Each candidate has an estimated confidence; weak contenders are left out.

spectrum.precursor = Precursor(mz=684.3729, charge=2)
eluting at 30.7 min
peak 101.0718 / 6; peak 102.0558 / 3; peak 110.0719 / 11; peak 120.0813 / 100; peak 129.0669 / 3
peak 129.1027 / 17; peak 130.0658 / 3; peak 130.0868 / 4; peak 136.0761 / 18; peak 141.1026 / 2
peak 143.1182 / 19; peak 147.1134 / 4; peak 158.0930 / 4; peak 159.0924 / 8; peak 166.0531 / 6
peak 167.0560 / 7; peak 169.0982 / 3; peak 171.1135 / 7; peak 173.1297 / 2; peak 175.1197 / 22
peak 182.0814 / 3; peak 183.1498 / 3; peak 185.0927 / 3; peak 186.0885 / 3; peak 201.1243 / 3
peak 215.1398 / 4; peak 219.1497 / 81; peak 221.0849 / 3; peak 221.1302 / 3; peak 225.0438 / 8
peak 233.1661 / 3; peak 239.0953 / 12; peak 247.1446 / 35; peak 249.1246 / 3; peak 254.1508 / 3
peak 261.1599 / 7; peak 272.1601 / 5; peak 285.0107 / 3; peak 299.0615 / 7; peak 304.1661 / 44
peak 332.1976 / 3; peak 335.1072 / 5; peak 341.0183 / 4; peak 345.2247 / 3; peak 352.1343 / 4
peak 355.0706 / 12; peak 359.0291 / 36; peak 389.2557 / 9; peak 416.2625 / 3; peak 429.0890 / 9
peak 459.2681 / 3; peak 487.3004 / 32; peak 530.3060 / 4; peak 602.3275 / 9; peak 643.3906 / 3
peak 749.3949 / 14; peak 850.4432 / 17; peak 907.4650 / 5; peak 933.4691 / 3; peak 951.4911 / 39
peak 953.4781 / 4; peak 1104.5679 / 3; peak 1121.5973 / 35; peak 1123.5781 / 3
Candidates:
#1 FVGITTFDAAGLR 99%
Modified residues: none | Elemental formula: C63H98N16O18 | Calculated monoisotopic mass: 1366.7245 Da | Share of listed intensity explained: 66% | Bond coverage: 10 of 12 | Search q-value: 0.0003 | Protein's organism: Nitrospira moscoviensis
Labelled peaks:
ion	m/z
AG-CO internal	101.0718
F immonium	120.0813
AG internal	129.0669
GI-CO internal	143.1182
y1-NH3	158.0930
GI internal	171.1135
y1	175.1197
IT internal	215.1398
a2	219.1497
TF-CO internal	221.1302
b2	247.1446
TF internal	249.1246
GIT-H2O internal	254.1508
GIT internal	272.1601
b3	304.1661
y3	345.2247
y4	416.2625
y5	487.3004
y6	602.3275
y7	749.3949
y8	850.4432
y9	951.4911
y11-NH3	1104.5679
y11	1121.5973

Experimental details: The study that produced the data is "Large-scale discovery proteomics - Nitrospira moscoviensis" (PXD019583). The biological material was derived from Nitrospira moscoviensis. Sample details: strain: M-1; genome: NZ_CP011801.1; material: cells; medium: NOB mineral salts medium with nitrite; setting: membrane bioreactor, steady state; extract: membrane protein fraction (DDM solubilised). Proteins were proteolysed with trypsin. The peptides were measured on Q Exactive.